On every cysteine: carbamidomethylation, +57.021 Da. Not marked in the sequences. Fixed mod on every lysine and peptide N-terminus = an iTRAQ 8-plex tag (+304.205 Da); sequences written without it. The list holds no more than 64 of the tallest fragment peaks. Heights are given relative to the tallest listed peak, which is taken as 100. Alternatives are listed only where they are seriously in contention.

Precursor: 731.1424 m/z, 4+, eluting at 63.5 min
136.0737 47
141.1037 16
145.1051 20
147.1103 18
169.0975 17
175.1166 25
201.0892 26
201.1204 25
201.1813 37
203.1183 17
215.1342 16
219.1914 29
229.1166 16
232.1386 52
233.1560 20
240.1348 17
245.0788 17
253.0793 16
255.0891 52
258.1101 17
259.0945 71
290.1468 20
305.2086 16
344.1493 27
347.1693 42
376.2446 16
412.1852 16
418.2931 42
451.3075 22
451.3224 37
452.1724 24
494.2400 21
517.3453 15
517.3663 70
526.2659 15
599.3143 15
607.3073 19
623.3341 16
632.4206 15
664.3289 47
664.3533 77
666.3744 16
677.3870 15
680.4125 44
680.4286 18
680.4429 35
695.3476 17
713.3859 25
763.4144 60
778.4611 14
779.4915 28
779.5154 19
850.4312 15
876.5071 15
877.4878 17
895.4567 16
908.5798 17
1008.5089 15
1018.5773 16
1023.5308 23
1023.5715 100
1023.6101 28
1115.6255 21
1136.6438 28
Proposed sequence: IVYVEDIAEGLENGPAALVGLFN(deam)GR
ID confidence: firm, 99%
Chemical formula: C125[13C]7H209N32[15N]O41; Backbone bonds with an ion: 15 of 24; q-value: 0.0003; Neutral mass: 2920.540 Da; Order taken from the database: E5-D6, A8-G14, G20-L21
Marked peaks: imm(Y) = 136.0737; y1 = 175.1166; y2 = 232.1386; internal PAA = 240.1348; internal AEG = 258.1101; internal VED = 344.1493; y3 = 347.1693; b1 = 418.2931; y4 = 494.2400; b2 = 517.3663; y6 = 664.3533; b3 = 680.4286; y7 = 763.4144; b4 = 779.4915; y8 = 876.5071; y10 = 1018.5773; b6 = 1023.5715; y11 = 1115.6255; b7 = 1136.6438

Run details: Organism(s): Arachis hypogaea. Conditions of this sample: run type: fraction series; material: shell; extract: high-pH reversed-phase peptide fraction; itraq channels: mixed treatment conditions. Cleavage enzyme: trypsin. Data were collected on TripleTOF 5600.